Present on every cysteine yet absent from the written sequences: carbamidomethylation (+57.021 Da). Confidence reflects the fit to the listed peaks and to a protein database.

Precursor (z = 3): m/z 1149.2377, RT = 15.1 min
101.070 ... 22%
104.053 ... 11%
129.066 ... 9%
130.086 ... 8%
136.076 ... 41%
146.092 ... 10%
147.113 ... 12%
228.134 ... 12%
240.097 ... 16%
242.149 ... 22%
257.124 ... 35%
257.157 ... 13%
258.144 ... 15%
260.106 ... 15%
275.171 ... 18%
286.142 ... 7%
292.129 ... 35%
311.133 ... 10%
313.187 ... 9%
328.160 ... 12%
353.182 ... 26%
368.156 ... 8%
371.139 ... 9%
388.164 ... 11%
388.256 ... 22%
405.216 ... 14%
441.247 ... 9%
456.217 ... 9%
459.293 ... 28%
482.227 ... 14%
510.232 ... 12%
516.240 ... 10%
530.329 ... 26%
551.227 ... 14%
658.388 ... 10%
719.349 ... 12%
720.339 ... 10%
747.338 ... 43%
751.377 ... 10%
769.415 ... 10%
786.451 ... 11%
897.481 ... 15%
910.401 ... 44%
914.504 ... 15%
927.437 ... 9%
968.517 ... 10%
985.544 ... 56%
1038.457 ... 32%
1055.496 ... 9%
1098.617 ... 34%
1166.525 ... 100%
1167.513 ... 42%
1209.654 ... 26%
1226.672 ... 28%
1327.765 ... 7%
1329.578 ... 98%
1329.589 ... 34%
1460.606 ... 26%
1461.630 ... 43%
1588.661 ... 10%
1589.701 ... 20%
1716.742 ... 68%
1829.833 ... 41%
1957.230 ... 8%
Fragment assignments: y1 +K = 147.113; y2 +Q = 275.171; y3 +L = 388.256; y4 +A = 459.293; y5 +A = 530.329; y6 +Q = 658.388; y7 +Q = 786.451; y8 +Q = 914.504; y9 +A = 985.544; y10 +L = 1098.617; y11 +Q = 1226.672; b3 +(pyro)-QLQ = 353.182; b4 +E = 482.227; b6 +QH = 747.338; b7 +Y = 910.401; b8 +Q = 1038.457; b9 +Q = 1166.525; b10 +Y = 1329.589; b11 +M = 1460.606; b12 +Q = 1588.661; b13 +Q = 1716.742; b14 +L = 1829.833; y1-NH3 = 130.086; y2-NH3 = 258.144; y5-NH3++ = 257.157; y7-NH3 = 769.415; y8-NH3 = 897.481; y9-NH3 = 968.517; y11-NH3 = 1209.654; a6 = 719.349; internal-QV = 228.134; internal-LQ = 242.149; internal-QQ = 257.124; internal-MQ = 260.106; internal-YQ = 292.129; internal-QLA = 313.187; internal-AQQ = 328.160; internal-MQQ = 388.164; internal-QLY = 405.216; internal-QLAQ = 441.247; internal-AQQQ = 456.217; internal-QQYM = 551.227; imm(Q) = 101.070; imm(M) = 104.053; imm(Y) = 136.076
Suggested sequence: (pyro)-QLQEQHYQQYMQQLYQVQLAQQQAALQK (confidence 99%)
Mods: cyclisation to pyroglutamate on the N-terminus
Elemental formula: C152H233N43O47S
Bond coverage: 22 of 27
Order not shown by the fragments: Q1-Q3, Q5-H6, Y15-V17

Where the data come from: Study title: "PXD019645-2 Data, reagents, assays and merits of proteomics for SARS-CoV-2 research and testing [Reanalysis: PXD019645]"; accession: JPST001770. The peptides result from digestion with trypsin. The experiment used Orbitrap Fusion Lumos as its mass spectrometer.